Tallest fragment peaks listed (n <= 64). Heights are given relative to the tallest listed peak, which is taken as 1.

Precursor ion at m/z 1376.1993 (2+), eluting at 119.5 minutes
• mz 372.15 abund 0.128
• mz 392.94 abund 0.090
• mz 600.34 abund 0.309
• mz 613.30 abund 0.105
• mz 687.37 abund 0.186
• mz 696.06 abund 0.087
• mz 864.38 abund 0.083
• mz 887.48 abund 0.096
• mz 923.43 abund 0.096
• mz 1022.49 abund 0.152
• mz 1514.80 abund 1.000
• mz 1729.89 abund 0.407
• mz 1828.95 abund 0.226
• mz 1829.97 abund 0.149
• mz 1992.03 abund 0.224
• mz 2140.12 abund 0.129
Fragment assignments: [(372.15, "b3"), (600.34, "y6"), (613.30, "b5"), (687.37, "y7"), (887.48, "y9"), (923.43, "b7"), (1022.49, "b8"), (1514.80, "y16"), (1729.89, "y18"), (1828.95, "y19"), (1992.03, "y20")]
First choice: NEQQLFYVSQPGSSVVTSLSPGEAVK
Probability correct: 0.90
PTMs: none; Monoisotopic mass: 2750.3763 Da; Precursor mass error: +2.8 ppm; Species: Mus musculus; Order taken from the database: N1-Q3, Q4-L5, S9-Q10, P11-T17, S18-L19, P21-K26

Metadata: Organism(s): Mus musculus. Cleavage enzyme: trypsin. MS2 spectra: HCD, acquired on Q Exactive Plus.